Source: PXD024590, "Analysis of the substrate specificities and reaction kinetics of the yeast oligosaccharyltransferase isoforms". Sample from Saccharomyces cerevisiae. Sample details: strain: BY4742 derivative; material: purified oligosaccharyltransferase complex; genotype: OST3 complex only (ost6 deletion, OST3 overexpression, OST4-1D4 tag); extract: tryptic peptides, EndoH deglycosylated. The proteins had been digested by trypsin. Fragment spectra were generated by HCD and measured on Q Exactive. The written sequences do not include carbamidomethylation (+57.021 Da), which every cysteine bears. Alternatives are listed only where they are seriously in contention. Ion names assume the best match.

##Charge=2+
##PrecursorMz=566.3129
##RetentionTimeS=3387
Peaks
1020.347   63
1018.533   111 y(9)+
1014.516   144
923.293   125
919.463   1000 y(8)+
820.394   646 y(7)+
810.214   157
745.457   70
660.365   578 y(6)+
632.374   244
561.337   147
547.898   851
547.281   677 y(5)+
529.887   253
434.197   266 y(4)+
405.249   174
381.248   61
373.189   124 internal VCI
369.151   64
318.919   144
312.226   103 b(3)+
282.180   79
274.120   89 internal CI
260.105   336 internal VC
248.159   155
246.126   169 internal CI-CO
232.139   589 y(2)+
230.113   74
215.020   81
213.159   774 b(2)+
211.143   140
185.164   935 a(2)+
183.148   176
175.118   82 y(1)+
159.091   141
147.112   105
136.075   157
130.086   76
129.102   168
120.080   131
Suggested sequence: IVVCIISDGR
Probability: 99%
Chemical formula: C48H86N14O15S | Mass error: -0.5 ppm | Explained intensity: 62% | Bonds covered: 8 of 9 | Protein match: Chitin synthase 1 (CHS1, P08004) | Protein positions: 493-502 | Species: Saccharomyces cerevisiae | Stretches of unproven order: S7-D8